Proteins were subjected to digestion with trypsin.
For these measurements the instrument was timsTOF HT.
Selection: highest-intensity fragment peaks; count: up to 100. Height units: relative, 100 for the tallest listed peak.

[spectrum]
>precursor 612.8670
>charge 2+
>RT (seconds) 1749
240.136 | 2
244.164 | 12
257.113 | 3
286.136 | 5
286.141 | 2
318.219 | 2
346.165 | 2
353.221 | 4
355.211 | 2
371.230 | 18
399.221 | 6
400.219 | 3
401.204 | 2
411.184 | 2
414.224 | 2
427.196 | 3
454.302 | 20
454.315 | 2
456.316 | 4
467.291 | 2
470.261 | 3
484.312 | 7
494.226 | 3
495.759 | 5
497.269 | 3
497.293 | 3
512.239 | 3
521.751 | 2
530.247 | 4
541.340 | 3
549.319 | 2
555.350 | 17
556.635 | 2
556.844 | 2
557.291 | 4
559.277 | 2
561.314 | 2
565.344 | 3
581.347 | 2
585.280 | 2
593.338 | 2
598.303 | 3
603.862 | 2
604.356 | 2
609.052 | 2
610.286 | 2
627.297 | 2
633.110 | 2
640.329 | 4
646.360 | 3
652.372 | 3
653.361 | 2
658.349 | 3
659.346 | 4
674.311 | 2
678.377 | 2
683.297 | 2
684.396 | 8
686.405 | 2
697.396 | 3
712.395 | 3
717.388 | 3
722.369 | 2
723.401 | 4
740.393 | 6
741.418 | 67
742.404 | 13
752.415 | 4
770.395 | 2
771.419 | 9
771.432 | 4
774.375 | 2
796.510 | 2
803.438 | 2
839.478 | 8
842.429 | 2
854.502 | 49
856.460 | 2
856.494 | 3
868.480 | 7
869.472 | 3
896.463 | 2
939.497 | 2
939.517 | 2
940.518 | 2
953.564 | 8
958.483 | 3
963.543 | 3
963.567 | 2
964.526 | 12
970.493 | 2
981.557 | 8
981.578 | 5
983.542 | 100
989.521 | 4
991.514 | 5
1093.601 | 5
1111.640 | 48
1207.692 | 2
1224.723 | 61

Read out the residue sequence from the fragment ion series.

The neutral mass of the precursor (m/z 612.8670, 2+) is 1223.719 Da.

The y ladder begins at 19.018 (water plus a proton) and is read from the C-terminus:
y2 244.164: +225.146 = a gap, perhaps K + P
y4 454.302: +210.138 = a gap, perhaps L/I + P
y5 555.350: +101.048 = T
y6 684.396: +129.046 = E
y7 741.418: +57.022 = G
y8 854.502: +113.084 = L/I
y9 983.542: +129.040 = E
y10 1111.640: +128.098 = K
From: last y ion; to: whole peptide (MH+); difference: 113.09 = L/I

The b ladder begins at 1.007 (a proton) and is read from the N-terminus:
b(n) 371.230: +370.223 = a gap (residues unknown)
b(n) 484.312: +113.082 = L/I
b(n) 541.340: +57.028 = G
b(n) 771.419: +230.079 = a gap, perhaps E + T
b(n) 868.480: +97.061 = P
b(n) 981.557: +113.077 = L/I
From the final b ion to the whole peptide (MH+ minus water): 225.16 = a gap, perhaps K + P

Partial sequence: LKELGETPL<gap 225.146>. L stands for leucine or isoleucine, which have the same mass.

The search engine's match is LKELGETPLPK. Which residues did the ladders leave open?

Gap 225.146 -> PK (225.148)
Whole peptide: calculated 1223.713 Da, measured 1223.719.

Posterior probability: 99%
Peak assignments:
- y9+, 983.542
- y7+, 741.418
- precursor+, 1224.723
- y8+, 854.502
- y10+, 1111.640
- y4+, 454.302
- b3+, 371.230
- y5+, 555.350
- y2+, 244.164
- b9-NH3+, 964.526
- b7+, 771.419
- b9+, 981.557
- y6+, 684.396
- a9+, 953.564
- b4+, 484.312
- b8+, 868.480
- b3-H2O+, 353.221
- y7-H2O+, 723.401
- a4+, 456.316
- b5+, 541.340
- b9-H2O+, 963.543
- b6-H2O+, 652.372
- int LGET, 401.204
- precursor-NH3++, 604.356
- b6-NH3+, 653.361
- b4-NH3+, 467.291
- precursor-H2O++, 603.862